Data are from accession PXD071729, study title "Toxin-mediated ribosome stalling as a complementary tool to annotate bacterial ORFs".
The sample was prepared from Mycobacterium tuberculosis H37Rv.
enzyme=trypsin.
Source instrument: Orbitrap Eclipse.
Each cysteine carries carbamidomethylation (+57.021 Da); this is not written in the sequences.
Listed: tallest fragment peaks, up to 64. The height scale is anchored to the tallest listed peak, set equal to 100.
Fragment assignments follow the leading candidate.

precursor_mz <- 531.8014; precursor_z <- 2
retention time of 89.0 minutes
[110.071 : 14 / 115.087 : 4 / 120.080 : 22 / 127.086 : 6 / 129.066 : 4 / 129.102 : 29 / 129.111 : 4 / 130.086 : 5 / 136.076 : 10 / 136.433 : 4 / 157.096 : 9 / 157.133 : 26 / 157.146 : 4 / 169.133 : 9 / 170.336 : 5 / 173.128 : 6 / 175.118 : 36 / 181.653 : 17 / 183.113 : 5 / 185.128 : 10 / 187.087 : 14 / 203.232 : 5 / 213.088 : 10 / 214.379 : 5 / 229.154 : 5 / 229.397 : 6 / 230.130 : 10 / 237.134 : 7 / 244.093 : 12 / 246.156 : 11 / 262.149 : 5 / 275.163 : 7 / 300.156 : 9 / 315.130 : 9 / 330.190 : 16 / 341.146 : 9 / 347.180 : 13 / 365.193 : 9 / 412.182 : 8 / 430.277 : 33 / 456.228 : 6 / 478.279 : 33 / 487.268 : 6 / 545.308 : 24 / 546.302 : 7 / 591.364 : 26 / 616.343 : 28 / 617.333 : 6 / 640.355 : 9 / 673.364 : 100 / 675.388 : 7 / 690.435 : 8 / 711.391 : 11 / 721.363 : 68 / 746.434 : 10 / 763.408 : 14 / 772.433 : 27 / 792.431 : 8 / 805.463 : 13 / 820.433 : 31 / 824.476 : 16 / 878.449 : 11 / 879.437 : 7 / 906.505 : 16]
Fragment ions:
| m/z | ion |
|---|---|
| 120.080 | imm. F |
| 129.102 | a2 |
| 157.096 | b2 |
| 175.118 | y1 |
| 478.279 | y4 |
| 591.364 | y5 |
| 690.435 | y6 |
| 805.463 | y7 |
| 906.505 | y8 |
Possible identities:
#1 GVTDVIVGFR (almost certain, 99%)
PTMs: none
Calculated monoisotopic mass: 1061.5869 Da
Precursor mass error: +1.2 ppm
Matched intensity: 21%
Cleavages seen: 6 of 9
Protein match: Uncharacterized protein Rv0940c (Rv0940c, P9WKP1)
Residues: 249-258
Neutral mass: 1061.588 Da
Residues whose order the peaks leave open: G1-V2, V7-F9
Likely interfering peptide: ALDFGLDVGR, 2+, precursor 531.78. Ions: b2 185.128, b3 300.156, y6 616.343, b6 617.333, y7 763.408